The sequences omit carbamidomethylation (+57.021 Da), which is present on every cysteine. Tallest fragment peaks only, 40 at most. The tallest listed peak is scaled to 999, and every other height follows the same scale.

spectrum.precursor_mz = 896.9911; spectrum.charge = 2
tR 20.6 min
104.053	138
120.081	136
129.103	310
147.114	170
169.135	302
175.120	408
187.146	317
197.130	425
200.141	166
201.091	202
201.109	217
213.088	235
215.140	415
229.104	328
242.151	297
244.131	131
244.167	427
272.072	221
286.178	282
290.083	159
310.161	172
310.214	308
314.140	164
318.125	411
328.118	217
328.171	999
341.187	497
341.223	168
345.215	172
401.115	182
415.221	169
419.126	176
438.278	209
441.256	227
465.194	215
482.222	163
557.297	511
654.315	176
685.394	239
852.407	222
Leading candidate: MPVLQVIDPDKPDTPK [99%]
PTMs: none; Formula: C80H133N19O25S; Precursor mass error: +13.1 ppm; Explained intensity: 48%; Bond coverage: 8 of 15; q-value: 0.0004; Measured neutral mass: 1791.968 Da
Fragment matches: {"imm. M": 104.053, "y1-H2O": 129.103, "y1": 147.114, "a2": 201.109, "b2": 229.104, "y2": 244.167, "b3-H2O": 310.161, "int(PVL)": 310.214, "int(DPD)": 328.118, "b3": 328.171, "int(PDK)": 341.187, "int(VLQ)": 341.223, "y3": 345.215, "b4": 441.256, "y5": 557.297, "int(PDKPDT)": 654.315, "y6": 685.394}

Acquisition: Species in the dataset: Rattus norvegicus and Clonorchis sinensis. Recorded for this sample: time: adult stage. The proteins underwent trypsin digestion. The instrument used was LTQ Orbitrap Elite.